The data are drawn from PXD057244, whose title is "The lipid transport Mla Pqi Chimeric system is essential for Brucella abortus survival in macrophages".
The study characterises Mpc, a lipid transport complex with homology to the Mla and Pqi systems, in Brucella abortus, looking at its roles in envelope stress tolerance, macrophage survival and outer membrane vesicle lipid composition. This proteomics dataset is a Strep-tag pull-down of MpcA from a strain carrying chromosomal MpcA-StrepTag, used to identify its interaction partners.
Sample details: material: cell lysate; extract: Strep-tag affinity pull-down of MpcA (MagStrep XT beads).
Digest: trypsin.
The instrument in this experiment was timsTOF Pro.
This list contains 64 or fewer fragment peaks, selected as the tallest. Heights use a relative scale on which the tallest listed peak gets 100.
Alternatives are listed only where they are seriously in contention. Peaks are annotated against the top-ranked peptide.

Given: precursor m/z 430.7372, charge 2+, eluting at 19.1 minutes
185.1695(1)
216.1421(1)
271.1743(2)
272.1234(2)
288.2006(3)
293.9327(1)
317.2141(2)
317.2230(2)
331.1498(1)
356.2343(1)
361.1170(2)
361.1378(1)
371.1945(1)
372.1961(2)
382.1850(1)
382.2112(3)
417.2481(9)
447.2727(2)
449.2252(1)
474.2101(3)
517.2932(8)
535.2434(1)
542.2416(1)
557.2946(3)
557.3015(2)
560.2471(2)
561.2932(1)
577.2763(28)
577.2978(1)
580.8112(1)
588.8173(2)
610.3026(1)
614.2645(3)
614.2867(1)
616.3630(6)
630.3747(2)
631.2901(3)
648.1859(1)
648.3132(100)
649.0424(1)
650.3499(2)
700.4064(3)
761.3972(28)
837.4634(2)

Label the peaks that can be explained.
ion	m/z
y2-NH3	271.1743
y2	288.2006
int AC(cam)E	361.1170
y6-H2O^2	372.1961
y3	417.2481
y4-NH3	560.2471
y4	577.2763
y5-NH3	631.2901
y5	648.3132
y6	761.3972

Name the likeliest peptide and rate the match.
  VLAC(cam)ELR - near certain, 99%